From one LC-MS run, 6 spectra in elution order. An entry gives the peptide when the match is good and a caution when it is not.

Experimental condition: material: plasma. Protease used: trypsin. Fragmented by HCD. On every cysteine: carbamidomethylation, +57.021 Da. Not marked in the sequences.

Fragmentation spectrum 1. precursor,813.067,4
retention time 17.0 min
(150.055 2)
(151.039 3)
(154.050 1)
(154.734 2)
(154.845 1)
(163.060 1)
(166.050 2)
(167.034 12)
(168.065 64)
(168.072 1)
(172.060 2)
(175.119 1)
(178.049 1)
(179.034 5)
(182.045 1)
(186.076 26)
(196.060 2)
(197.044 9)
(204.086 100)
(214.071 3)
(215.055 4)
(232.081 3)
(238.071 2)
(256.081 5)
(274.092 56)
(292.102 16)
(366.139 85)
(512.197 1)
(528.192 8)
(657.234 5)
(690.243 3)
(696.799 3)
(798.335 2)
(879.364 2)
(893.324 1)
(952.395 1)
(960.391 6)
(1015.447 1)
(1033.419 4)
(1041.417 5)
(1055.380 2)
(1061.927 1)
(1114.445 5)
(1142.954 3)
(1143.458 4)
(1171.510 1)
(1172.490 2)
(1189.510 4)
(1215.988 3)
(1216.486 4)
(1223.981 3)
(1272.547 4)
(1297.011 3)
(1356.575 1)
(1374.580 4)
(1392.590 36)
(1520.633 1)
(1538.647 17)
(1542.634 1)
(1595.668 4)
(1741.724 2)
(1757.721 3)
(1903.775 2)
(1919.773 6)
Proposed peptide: none found

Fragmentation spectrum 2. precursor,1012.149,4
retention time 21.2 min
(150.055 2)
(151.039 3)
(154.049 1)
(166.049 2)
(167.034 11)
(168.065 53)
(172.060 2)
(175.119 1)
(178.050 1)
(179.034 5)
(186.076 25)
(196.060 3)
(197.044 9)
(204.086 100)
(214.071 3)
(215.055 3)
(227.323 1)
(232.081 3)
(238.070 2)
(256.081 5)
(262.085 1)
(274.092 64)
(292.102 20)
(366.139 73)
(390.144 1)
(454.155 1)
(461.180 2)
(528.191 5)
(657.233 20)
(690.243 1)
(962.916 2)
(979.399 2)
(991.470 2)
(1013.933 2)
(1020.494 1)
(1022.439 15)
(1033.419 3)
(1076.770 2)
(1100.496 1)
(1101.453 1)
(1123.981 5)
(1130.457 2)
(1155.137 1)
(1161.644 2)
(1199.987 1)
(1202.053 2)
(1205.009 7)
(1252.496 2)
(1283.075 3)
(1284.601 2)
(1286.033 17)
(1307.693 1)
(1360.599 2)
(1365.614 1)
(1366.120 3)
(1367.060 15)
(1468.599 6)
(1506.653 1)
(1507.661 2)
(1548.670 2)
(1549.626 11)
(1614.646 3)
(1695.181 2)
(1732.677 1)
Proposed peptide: TCQAWSSMTPHQHN[+2204.7724]R (prob. 90%)
Calculated mass: 4044.5618 Da; Cleavages seen: 4 of 14; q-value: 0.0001
Identified fragments:
(150.055 2) [?]
(151.039 3) [?]
(154.049 1) [?]
(166.049 2) [?]
(167.034 11) [?]
(168.065 53) [oxonium HexNAc-2H2O]
(172.060 2) [?]
(175.119 1) [y1]
(178.050 1) [?]
(179.034 5) [?]
(186.076 25) [oxonium HexNAc-H2O]
(196.060 3) [?]
(197.044 9) [?]
(204.086 100) [oxonium HexNAc]
(214.071 3) [?]
(215.055 3) [?]
(227.323 1) [?]
(232.081 3) [?]
(238.070 2) [?]
(256.081 5) [?]
(262.085 1) [b2]
(274.092 64) [oxonium NeuAc-H2O]
(292.102 20) [oxonium NeuAc]
(366.139 73) [oxonium HexHexNAc]
(390.144 1) [b3]
(454.155 1) [?]
(461.180 2) [b4]
(528.191 5) [oxonium Hex2HexNAc]
(657.233 20) [oxonium HexHexNAcNeuAc]
(690.243 1) [?]
(962.916 2) [?]
(979.399 2) [?]
(991.470 2) [?]
(1013.933 2) [?]
(1020.494 1) [?]
(1022.439 15) [Y1 2+]
(1033.419 3) [?]
(1076.770 2) [?]
(1100.496 1) [?]
(1101.453 1) [?]
(1123.981 5) [Y2 2+]
(1130.457 2) [?]
(1155.137 1) [?]
(1161.644 2) [?]
(1199.987 1) [?]
(1202.053 2) [?]
(1205.009 7) [Y3 2+]
(1252.496 2) [?]
(1283.075 3) [?]
(1284.601 2) [?]
(1286.033 17) [Y4 2+]
(1307.693 1) [?]
(1360.599 2) [?]
(1365.614 1) [?]
(1366.120 3) [?]
(1367.060 15) [Y5 2+]
(1468.599 6) [?]
(1506.653 1) [?]
(1507.661 2) [?]
(1548.670 2) [?]
(1549.626 11) [?]
(1614.646 3) [?]
(1695.181 2) [?]
(1732.677 1) [?]

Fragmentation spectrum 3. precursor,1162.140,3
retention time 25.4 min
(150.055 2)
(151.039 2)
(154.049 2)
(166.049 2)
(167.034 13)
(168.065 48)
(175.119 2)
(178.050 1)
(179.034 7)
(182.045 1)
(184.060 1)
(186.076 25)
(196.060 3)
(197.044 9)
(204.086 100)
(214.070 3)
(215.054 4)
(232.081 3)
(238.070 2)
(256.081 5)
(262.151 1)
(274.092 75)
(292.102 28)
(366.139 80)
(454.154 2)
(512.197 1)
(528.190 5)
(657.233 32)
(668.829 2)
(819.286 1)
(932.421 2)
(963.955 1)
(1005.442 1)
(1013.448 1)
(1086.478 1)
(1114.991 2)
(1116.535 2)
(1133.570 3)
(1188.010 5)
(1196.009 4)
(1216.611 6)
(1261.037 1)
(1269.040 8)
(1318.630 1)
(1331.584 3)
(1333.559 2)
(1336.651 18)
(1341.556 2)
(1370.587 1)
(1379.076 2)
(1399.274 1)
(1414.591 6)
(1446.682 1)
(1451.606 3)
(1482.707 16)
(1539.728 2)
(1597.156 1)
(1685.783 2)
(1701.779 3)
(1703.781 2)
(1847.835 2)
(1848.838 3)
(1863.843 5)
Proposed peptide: GLCVN[+2350.8304]ASAVSR (prob. 90%)
Calculated mass: 3483.3962 Da; Cleavages seen: 2 of 10; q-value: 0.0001
Identified fragments:
(150.055 2) [?]
(151.039 2) [?]
(154.049 2) [?]
(166.049 2) [?]
(167.034 13) [?]
(168.065 48) [oxonium HexNAc-2H2O]
(175.119 2) [y1]
(178.050 1) [?]
(179.034 7) [?]
(182.045 1) [?]
(184.060 1) [?]
(186.076 25) [oxonium HexNAc-H2O]
(196.060 3) [?]
(197.044 9) [?]
(204.086 100) [oxonium HexNAc]
(214.070 3) [?]
(215.054 4) [?]
(232.081 3) [?]
(238.070 2) [?]
(256.081 5) [?]
(262.151 1) [y2]
(274.092 75) [oxonium NeuAc-H2O]
(292.102 28) [oxonium NeuAc]
(366.139 80) [oxonium HexHexNAc]
(454.154 2) [?]
(512.197 1) [oxonium HexHexNAcFuc]
(528.190 5) [oxonium Hex2HexNAc]
(657.233 32) [oxonium HexHexNAcNeuAc]
(668.829 2) [Y1 2+]
(819.286 1) [?]
(932.421 2) [Y4 2+]
(963.955 1) [?]
(1005.442 1) [?]
(1013.448 1) [Y5 2+]
(1086.478 1) [?]
(1114.991 2) [?]
(1116.535 2) [?]
(1133.570 3) [Y0]
(1188.010 5) [?]
(1196.009 4) [?]
(1216.611 6) [?]
(1261.037 1) [?]
(1269.040 8) [?]
(1318.630 1) [?]
(1331.584 3) [?]
(1333.559 2) [?]
(1336.651 18) [Y1]
(1341.556 2) [?]
(1370.587 1) [?]
(1379.076 2) [?]
(1399.274 1) [?]
(1414.591 6) [?]
(1446.682 1) [?]
(1451.606 3) [?]
(1482.707 16) [Y1+Fuc]
(1539.728 2) [Y2]
(1597.156 1) [?]
(1685.783 2) [Y2+Fuc]
(1701.779 3) [Y3]
(1703.781 2) [?]
(1847.835 2) [?]
(1848.838 3) [?]
(1863.843 5) [Y4]

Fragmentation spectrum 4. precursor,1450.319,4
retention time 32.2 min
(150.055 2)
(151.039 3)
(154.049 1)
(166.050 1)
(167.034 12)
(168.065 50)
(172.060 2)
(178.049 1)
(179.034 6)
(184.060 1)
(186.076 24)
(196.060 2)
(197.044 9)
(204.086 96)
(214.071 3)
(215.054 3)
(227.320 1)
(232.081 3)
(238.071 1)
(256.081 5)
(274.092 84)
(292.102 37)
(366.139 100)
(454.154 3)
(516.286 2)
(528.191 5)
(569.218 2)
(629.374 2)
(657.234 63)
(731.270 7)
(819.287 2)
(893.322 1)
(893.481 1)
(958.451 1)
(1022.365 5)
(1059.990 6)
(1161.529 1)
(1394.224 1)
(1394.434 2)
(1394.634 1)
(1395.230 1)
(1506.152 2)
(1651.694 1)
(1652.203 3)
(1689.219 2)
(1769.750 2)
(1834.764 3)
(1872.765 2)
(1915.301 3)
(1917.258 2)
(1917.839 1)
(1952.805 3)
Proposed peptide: QDQCIYNTTYLNVQR plus an N-glycan near 3882 Da; its composition is open (prob. 90%)
Identified fragments:
(150.055 2) [?]
(151.039 3) [?]
(154.049 1) [?]
(166.050 1) [?]
(167.034 12) [?]
(168.065 50) [oxonium HexNAc-2H2O]
(172.060 2) [?]
(178.049 1) [?]
(179.034 6) [?]
(184.060 1) [?]
(186.076 24) [oxonium HexNAc-H2O]
(196.060 2) [?]
(197.044 9) [?]
(204.086 96) [oxonium HexNAc]
(214.071 3) [?]
(215.054 3) [?]
(227.320 1) [?]
(232.081 3) [?]
(238.071 1) [?]
(256.081 5) [?]
(274.092 84) [oxonium NeuAc-H2O]
(292.102 37) [oxonium NeuAc]
(366.139 100) [oxonium HexHexNAc]
(454.154 3) [?]
(516.286 2) [y4]
(528.191 5) [oxonium Hex2HexNAc]
(569.218 2) [?]
(629.374 2) [y5]
(657.234 63) [oxonium HexHexNAcNeuAc]
(731.270 7) [?]
(819.287 2) [?]
(893.322 1) [?]
(893.481 1) [y7]
(958.451 1) [Y0 2+]
(1022.365 5) [?]
(1059.990 6) [Y1 2+]
(1161.529 1) [Y2 2+]
(1394.224 1) [?]
(1394.434 2) [?]
(1394.634 1) [?]
(1395.230 1) [?]
(1506.152 2) [?]
(1651.694 1) [?]
(1652.203 3) [?]
(1689.219 2) [?]
(1769.750 2) [?]
(1834.764 3) [?]
(1872.765 2) [?]
(1915.301 3) [?]
(1917.258 2) [?]
(1917.839 1) [?]
(1952.805 3) [?]

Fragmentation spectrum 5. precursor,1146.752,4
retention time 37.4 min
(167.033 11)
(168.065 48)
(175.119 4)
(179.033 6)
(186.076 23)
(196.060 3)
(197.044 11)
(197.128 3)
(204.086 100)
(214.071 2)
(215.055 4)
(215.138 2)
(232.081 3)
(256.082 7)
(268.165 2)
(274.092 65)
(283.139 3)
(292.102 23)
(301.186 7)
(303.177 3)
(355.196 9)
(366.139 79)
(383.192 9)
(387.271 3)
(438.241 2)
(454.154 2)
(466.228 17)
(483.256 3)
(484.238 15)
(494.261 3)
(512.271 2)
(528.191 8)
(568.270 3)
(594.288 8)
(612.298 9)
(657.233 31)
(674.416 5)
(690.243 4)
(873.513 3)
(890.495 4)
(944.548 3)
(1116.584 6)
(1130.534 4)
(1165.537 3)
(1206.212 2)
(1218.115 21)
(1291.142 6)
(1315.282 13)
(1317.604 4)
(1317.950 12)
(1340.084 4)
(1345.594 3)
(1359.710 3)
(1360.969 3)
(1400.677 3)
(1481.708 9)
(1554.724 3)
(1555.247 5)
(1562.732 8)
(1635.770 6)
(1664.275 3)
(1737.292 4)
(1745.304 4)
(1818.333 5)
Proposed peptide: LDAPTNLQFVN[+2350.8304]ETDSTVLVR selected as M+1 (prob. 90%)
Calculated mass: 4581.9737 Da; Cleavages seen: 5 of 19; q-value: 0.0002
Identified fragments:
(167.033 11) [?]
(168.065 48) [oxonium HexNAc-2H2O]
(175.119 4) [y1]
(179.033 6) [?]
(186.076 23) [oxonium HexNAc-H2O]
(196.060 3) [?]
(197.044 11) [?]
(197.128 3) [?]
(204.086 100) [oxonium HexNAc]
(214.071 2) [?]
(215.055 4) [?]
(215.138 2) [?]
(232.081 3) [?]
(256.082 7) [?]
(268.165 2) [?]
(274.092 65) [oxonium NeuAc-H2O]
(283.139 3) [?]
(292.102 23) [oxonium NeuAc]
(301.186 7) [?]
(303.177 3) [?]
(355.196 9) [?]
(366.139 79) [oxonium HexHexNAc]
(383.192 9) [?]
(387.271 3) [y3]
(438.241 2) [?]
(454.154 2) [?]
(466.228 17) [?]
(483.256 3) [?]
(484.238 15) [?]
(494.261 3) [?]
(512.271 2) [?]
(528.191 8) [oxonium Hex2HexNAc]
(568.270 3) [?]
(594.288 8) [b6-H2O]
(612.298 9) [b6]
(657.233 31) [oxonium HexHexNAcNeuAc]
(674.416 5) [y6]
(690.243 4) [?]
(873.513 3) [?]
(890.495 4) [y8]
(944.548 3) [?]
(1116.584 6) [Y0 2+]
(1130.534 4) [?]
(1165.537 3) [?]
(1206.212 2) [?]
(1218.115 21) [Y1 2+]
(1291.142 6) [Y1+Fuc 2+]
(1315.282 13) [?]
(1317.604 4) [?]
(1317.950 12) [?]
(1340.084 4) [?]
(1345.594 3) [?]
(1359.710 3) [?]
(1360.969 3) [?]
(1400.677 3) [Y3 2+]
(1481.708 9) [Y4 2+]
(1554.724 3) [?]
(1555.247 5) [?]
(1562.732 8) [Y5 2+]
(1635.770 6) [?]
(1664.275 3) [?]
(1737.292 4) [?]
(1745.304 4) [?]
(1818.333 5) [?]

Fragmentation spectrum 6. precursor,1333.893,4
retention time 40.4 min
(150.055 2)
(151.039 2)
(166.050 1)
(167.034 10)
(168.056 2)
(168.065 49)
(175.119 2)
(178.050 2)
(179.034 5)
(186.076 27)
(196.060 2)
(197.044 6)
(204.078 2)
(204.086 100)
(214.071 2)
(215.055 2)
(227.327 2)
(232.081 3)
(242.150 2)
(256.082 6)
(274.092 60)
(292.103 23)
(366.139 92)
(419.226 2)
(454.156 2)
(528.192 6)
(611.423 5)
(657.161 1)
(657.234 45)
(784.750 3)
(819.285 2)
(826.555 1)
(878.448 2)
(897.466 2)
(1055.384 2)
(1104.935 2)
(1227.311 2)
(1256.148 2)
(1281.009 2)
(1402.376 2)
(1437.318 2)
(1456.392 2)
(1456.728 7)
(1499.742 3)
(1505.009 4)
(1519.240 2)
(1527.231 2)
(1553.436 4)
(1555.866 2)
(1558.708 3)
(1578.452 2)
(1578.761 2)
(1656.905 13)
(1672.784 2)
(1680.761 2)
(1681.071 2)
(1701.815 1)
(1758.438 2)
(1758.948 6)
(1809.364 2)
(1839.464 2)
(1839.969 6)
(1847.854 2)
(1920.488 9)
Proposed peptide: unidentified